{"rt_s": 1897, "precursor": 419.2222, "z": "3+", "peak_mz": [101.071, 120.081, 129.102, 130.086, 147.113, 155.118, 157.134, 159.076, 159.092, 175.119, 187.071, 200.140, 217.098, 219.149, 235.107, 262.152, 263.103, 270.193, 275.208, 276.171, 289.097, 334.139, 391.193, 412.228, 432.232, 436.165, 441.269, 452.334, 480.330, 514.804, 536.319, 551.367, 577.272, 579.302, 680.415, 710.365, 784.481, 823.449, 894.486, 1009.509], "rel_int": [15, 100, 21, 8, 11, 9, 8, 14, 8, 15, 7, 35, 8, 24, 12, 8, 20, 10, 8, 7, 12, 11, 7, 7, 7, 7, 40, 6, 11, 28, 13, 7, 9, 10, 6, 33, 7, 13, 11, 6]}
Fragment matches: no assignments
Putative IDs: unassigned
Observed mass: 1254.645 Da

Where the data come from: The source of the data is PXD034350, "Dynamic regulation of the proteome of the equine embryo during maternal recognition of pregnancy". The sample was obtained from Equus caballus. The sample: material: embryo (conceptus). The protease used was trypsin. The fragmentation method was HCD, and the measurements were made on Q Exactive HF.